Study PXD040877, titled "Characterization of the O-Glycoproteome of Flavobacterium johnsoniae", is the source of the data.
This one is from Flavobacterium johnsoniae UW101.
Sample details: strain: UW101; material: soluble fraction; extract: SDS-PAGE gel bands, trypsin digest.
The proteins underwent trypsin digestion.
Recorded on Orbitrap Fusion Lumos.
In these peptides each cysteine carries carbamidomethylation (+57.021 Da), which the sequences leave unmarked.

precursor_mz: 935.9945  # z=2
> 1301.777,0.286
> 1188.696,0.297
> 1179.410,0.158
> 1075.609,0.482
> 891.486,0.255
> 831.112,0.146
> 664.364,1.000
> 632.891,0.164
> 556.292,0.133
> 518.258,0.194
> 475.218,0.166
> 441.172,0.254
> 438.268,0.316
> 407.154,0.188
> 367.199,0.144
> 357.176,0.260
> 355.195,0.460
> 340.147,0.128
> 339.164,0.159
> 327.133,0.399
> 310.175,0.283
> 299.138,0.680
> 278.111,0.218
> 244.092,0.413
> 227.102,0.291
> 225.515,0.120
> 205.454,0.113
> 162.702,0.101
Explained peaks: 310.175 y2 +YK, 438.268 y3 +K, 664.364 y5 +PE, 891.486 y7 +NL, 1075.609 y9 +AL, 1188.696 y10 +L, 1301.777 y11 +L, 327.133 b2 +YY, 441.172 b3 +N, 299.138 a2, 227.102 int. PE, 244.092 int. NE, 278.111 int. YN, 339.164 int. NEL-H2O, 355.195 int. PEK, 357.176 int. NEL, 407.154 int. YNE, 518.258 int. PEKY
Candidates, best first:
#1 YYNELLALNLPEKYK | very high, 99%
Precursor mass error: -7.1 ppm | Intensity explained: 82% | Backbone bonds with an ion: 9 of 14 | Protein: Glyoxalase/bleomycin resistance protein/dioxygenase (Fjoh_4706, A5FAR9) | Position in protein: 74-88 | Protein's organism: Flavobacterium johnsoniae | Neutral mass: 1869.974 Da | Order not fixed by the main ion series: A7-L8, N9-L10, P11-E12, Y14-K15